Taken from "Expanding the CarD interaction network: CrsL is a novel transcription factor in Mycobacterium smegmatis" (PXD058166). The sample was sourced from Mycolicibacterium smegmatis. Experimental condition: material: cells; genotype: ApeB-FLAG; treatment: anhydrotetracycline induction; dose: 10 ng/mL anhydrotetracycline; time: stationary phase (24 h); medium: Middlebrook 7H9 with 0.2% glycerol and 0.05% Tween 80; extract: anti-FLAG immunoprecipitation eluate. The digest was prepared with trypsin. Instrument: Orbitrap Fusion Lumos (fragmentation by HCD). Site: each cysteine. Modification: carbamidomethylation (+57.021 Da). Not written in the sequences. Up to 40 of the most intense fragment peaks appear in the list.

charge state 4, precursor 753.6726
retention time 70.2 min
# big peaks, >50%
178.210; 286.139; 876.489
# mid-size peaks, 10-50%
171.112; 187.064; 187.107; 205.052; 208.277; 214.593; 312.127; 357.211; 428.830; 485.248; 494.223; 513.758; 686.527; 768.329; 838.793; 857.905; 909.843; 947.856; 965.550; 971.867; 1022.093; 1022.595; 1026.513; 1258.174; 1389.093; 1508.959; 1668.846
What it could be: {"VADVLDEQVLAEKIEAALEFKNQVLVK": 0.60}
Interpreted peaks: 965.550: y17^2, 1022.093: y18^2, 838.793: y22^3, 876.489: y23^3, 947.856: y25^3, 171.112: b2, 286.139: b3, 1022.595: y18^2+i